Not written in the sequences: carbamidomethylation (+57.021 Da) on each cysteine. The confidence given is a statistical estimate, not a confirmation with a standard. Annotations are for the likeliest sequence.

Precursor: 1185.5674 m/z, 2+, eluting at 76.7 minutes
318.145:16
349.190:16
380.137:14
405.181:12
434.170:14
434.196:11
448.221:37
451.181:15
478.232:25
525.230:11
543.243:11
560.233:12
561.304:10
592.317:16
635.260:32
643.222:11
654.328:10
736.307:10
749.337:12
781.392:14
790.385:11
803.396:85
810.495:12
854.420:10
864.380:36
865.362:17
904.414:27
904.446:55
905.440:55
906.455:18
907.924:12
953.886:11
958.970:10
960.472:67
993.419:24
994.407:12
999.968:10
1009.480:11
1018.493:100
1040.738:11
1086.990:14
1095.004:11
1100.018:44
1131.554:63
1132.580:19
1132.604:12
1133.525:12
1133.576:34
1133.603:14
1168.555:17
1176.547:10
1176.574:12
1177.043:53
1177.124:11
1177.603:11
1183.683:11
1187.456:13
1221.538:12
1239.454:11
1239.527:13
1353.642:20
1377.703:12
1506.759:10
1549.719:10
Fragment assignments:
349.19 y3
478.23 y4
803.40 y7
904.45 y8
1018.49 y9
1131.55 y10
1377.70 y12
1506.76 y13
960.47 y17 2+
451.18 b4
635.26 b6
736.31 b7
864.38 b8
993.42 b9
1009.48 y18-NH3 2+
318.15 b3-H2O
1221.54 b11-H2O
1549.72 b14-H2O
1176.55 prec-H2O 2+
1177.04 prec-NH3 2+
543.24 int(PSTQE)
Top hit: ATYDPSTQEFVLNTPDIEAMK 0.99
Formula: C104H160N24O37S
Calculated mass: 2369.1097 Da
Cleavages seen: 11 of 20
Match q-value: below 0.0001
Observed mass: 2369.120 Da
Stretches of unproven order: A1-D4, P5-S6, F10-V11, P15-I17, A19-K21

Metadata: Organism(s): Adineta vaga. Proteins were digested with trypsin. MS instrument: timsTOF Pro.